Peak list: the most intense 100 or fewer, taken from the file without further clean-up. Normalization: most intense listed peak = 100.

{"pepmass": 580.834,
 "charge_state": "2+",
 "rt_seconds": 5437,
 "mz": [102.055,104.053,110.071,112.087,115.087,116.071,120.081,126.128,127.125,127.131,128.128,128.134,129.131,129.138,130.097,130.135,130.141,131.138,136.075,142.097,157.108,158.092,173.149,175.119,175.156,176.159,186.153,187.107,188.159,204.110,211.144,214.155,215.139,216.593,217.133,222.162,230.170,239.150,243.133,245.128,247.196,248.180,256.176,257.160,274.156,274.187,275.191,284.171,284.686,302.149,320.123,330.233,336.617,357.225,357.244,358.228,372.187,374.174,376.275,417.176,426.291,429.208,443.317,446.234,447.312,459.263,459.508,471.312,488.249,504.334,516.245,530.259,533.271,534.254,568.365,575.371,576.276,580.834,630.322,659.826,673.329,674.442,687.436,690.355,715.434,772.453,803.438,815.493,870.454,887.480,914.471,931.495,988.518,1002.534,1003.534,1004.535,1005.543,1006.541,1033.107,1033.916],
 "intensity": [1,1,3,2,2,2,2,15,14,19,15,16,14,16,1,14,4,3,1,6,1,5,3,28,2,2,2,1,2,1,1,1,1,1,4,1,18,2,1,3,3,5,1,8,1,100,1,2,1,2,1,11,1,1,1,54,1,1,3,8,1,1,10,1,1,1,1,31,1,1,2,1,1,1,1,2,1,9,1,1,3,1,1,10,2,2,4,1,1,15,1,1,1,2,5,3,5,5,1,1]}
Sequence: [TMT6plex]-QIPFGDVR (very high)
Modifications: a TMT 6/10/11-plex tag on the N-terminus; Explained intensity: 84%; Bonds covered: 7 of 7; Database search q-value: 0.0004; Residues the ladder does not order: none
What each peak is: [(112.087, "imm(R-NH3)"), (120.081, "imm(F)"), (126.128, "tag reporter"), (127.125, "tag reporter"), (127.131, "tag reporter"), (128.128, "tag reporter"), (128.134, "tag reporter"), (129.131, "tag reporter"), (129.138, "tag reporter"), (130.135, "tag reporter"), (130.141, "tag reporter"), (131.138, "tag reporter"), (157.108, "y1-H2O"), (158.092, "y1-NH3"), (175.119, "y1"), (211.144, "internal IP"), (217.133, "internal PF-CO"), (230.170, "tag ion"), (245.128, "internal PF"), (256.176, "y2-H2O"), (257.160, "y2-NH3"), (274.187, "y2"), (275.191, "y2 isotope"), (302.149, "internal PFG"), (320.123, "internal FGD"), (330.233, "a1"), (358.228, "b1"), (372.187, "y3-NH3"), (417.176, "internal PFGD"), (429.208, "y4-NH3"), (443.317, "a2"), (446.234, "y4"), (471.312, "b2"), (516.245, "internal PFGDV"), (568.365, "b3"), (576.276, "y5-NH3"), (580.834, "precursor^2+"), (673.329, "y6-NH3"), (687.436, "a4"), (690.355, "y6"), (715.434, "b4"), (772.453, "b5"), (803.438, "y7"), (870.454, "b6-NH3"), (887.480, "b6")]

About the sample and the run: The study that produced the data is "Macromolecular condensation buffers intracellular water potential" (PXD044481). The biological material was derived from Mus musculus. Sample details: material: primary lung fibroblasts; tmt channels: control, hypoosmotic, hyperosmotic, low temperature, high temperature (duplicates) mixed in one run. Digestion enzyme: trypsin. Data were collected with HCD fragmentation on Q Exactive.